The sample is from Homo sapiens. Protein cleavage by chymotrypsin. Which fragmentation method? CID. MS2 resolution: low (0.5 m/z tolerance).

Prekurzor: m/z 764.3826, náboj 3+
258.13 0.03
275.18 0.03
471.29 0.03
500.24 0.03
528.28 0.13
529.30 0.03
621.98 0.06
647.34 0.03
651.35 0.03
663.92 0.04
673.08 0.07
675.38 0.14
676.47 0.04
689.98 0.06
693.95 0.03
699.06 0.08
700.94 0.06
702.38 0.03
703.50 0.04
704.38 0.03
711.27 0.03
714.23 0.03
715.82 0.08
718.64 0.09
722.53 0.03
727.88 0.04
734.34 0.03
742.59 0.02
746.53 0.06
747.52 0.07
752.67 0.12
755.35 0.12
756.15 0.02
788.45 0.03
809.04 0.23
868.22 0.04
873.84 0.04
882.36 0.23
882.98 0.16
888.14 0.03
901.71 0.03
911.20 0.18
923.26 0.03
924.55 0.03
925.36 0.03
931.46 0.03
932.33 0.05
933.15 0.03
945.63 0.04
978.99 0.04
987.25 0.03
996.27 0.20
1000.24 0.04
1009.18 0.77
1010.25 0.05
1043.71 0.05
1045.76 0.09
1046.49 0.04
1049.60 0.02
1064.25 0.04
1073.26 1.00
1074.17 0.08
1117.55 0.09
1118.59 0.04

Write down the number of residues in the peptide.
20 residues in total.

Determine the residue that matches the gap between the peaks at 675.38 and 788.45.
Observed difference: 113.07. Matching residue: leucine or isoleucine (L/I). Residue mass: 113.08.

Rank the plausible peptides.
SNVTDEMRIAKEEIFGPVQQ 99%

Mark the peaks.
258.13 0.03 y2-NH3+
275.18 0.03 y2+
471.29 0.03 y4+
500.24 0.03 ?
528.28 0.13 y5+
529.30 0.03 y5+ 13C
621.98 0.06 ?
647.34 0.03 ?
651.35 0.03 ?
663.92 0.04 ?
673.08 0.07 ?
675.38 0.14 y6+
676.47 0.04 y6+ 13C
689.98 0.06 ?
693.95 0.03 ?
699.06 0.08 ?
700.94 0.06 ?
702.38 0.03 ?
703.50 0.04 ?
704.38 0.03 ?
711.27 0.03 ?
714.23 0.03 ?
715.82 0.08 b19+++
718.64 0.09 ?
722.53 0.03 ?
727.88 0.04 ?
734.34 0.03 ?
742.59 0.02 ?
746.53 0.06 ?
747.52 0.07 ?
752.67 0.12 b13++
755.35 0.12 ?
756.15 0.02 ?
788.45 0.03 y7+
809.04 0.23 b14++
868.22 0.04 ?
873.84 0.04 ?
882.36 0.23 b15++
882.98 0.16 ?
888.14 0.03 y15++
901.71 0.03 ?
911.20 0.18 b16++
923.26 0.03 ?
924.55 0.03 ?
925.36 0.03 ?
931.46 0.03 ?
932.33 0.05 ?
933.15 0.03 ?
945.63 0.04 y16++
978.99 0.04 ?
987.25 0.03 ?
996.27 0.20 y17++
1000.24 0.04 ?
1009.18 0.77 b18++
1010.25 0.05 ?
1043.71 0.05 ?
1045.76 0.09 y18++
1046.49 0.04 ?
1049.60 0.02 ?
1064.25 0.04 ?
1073.26 1.00 b19++
1074.17 0.08 ?
1117.55 0.09 b10+
1118.59 0.04 b10+ 13C

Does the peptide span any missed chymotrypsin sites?
The sequence shows 1: after F15.

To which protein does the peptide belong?
Aldehyde dehydrogenase 1A1 (ALDH1A1, P00352), residues 388 to 407.